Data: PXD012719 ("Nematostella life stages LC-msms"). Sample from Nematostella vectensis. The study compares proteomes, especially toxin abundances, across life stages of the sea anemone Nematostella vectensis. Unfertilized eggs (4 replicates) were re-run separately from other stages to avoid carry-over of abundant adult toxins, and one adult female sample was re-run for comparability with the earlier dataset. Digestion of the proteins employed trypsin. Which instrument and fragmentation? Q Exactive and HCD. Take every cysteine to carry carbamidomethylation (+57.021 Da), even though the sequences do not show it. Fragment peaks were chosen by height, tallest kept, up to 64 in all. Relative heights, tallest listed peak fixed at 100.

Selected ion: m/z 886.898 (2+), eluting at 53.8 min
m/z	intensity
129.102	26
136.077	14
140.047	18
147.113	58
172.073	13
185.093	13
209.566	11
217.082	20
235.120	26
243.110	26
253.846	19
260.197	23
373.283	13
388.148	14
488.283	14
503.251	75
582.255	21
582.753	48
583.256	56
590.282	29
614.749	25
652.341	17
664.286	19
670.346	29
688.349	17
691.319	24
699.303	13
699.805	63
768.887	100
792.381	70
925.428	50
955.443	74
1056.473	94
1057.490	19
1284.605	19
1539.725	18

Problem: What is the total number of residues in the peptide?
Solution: 17 residues in total.

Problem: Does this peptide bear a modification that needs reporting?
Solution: No.

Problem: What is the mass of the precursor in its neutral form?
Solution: 1771.781 Da, obtained as 2 × (m/z − 1.00728).

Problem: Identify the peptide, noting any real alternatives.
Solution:
  TDGNTDITYTTSPSGDK | 0.99

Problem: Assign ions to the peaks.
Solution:
1056.473 y10
503.251 y5
955.443 y9
792.381 y8
147.113 y1
590.282 y6
129.102 y1-H2O
691.319 y7
217.082 b2
1284.605 y12
136.077 imm. Y
388.148 b4
699.303 b7-H2O
185.093 int. SP
172.073 int. GN

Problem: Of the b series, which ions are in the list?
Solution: b2 and b4.

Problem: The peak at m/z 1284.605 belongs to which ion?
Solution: The peak at m/z 1284.605 is assigned to y12, which represents the last 12 residues (DITYTTSPSGDK), charge 1+.

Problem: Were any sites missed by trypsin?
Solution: The peptide contains none.

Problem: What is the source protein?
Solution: Ig-like domain-containing protein (NEMVEDRAFT_v1g246644, A7SPS1), residues 393 to 409.